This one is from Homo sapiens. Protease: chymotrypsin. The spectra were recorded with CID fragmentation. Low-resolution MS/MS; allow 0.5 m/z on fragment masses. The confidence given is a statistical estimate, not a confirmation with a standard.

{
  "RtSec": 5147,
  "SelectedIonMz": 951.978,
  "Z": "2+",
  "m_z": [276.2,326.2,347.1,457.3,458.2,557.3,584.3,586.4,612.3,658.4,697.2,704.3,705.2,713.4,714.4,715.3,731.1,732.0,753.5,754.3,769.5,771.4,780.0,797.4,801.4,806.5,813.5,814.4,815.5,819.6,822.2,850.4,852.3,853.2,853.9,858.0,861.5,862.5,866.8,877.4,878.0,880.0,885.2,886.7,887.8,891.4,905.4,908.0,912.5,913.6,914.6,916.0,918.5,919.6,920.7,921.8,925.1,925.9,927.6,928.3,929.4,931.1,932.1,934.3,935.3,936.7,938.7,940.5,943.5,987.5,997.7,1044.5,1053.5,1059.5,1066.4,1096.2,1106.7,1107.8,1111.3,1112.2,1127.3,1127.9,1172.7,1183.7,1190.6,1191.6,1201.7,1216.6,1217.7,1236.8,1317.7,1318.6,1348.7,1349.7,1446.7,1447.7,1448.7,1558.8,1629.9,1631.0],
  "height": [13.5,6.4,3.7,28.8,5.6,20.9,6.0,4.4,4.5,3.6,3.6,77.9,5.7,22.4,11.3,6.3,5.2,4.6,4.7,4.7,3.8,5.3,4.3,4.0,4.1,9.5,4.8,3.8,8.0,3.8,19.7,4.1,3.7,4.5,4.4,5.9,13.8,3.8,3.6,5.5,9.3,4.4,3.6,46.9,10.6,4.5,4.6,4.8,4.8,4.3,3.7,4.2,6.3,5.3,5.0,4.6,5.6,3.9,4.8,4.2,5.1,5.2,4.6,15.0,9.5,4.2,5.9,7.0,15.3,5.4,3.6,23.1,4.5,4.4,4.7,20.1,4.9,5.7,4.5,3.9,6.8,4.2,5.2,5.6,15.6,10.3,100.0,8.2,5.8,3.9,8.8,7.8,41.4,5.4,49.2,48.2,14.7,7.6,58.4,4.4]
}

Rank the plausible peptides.
RVSIQEPQDYTEPVEL
Chance of being right: 0.99
Other candidates: none in contention

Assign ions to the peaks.
457.3 → y4
586.4 → y5
850.4 → y7
1190.6 → y10
1447.7 → y12
584.3 → b5
713.4 → b6
1053.5 → b9
1216.6 → b10
1317.7 → b11
1446.7 → b12
822.2 → b14 2+
886.7 → b15 2+
326.2 → b3-NH3
458.2 → y4 isotope
714.4 → b6 isotope
1191.6 → y10 isotope
1217.7 → b10 isotope
1318.6 → b11 isotope
1448.7 → y12 isotope

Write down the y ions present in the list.
y4, y5, y7, y10 and y12.

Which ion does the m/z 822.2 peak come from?
The ion b14 2+ accounts for m/z 822.2: the first 14 residues (RVSIQEPQDYTEPV), charge 2+.

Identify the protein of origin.
Roundabout homolog 4 (ROBO4, Q8WZ75), residues 222 to 237.

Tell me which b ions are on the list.
b5, b6, b9, b10, b11, b12, b14 and b15.